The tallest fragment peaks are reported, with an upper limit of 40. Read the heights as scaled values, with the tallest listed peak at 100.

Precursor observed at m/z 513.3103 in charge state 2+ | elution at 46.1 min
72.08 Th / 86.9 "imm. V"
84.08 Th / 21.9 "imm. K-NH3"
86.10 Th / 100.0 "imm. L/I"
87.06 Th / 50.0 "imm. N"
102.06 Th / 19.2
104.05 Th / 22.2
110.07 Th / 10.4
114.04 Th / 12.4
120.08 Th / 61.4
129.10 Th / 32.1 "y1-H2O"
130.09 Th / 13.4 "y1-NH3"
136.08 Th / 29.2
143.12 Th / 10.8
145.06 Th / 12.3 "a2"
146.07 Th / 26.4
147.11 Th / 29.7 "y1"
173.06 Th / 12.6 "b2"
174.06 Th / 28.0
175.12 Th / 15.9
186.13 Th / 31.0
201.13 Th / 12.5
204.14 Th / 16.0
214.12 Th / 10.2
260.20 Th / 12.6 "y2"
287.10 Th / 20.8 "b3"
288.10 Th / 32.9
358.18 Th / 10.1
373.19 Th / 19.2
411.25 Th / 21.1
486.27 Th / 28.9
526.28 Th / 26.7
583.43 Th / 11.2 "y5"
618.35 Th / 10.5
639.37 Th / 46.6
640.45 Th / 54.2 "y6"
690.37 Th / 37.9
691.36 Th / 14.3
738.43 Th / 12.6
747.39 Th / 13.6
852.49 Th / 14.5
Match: GDNVGPLILK
Reliability: 0.65
Could also be: GDNVGPLIIK, 0.30
I/L variants: identical fragment masses.

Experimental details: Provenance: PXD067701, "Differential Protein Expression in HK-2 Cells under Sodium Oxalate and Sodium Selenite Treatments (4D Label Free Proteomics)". The sample analysed here came from Homo sapiens. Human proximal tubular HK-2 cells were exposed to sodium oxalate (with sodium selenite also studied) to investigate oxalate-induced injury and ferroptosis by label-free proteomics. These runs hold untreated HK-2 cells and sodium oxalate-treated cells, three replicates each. Sample conditions: strain: HK-2; material: cells; treatment: sodium oxalate. The enzyme used for digestion was trypsin. How were the spectra acquired? On Q Exactive, using HCD.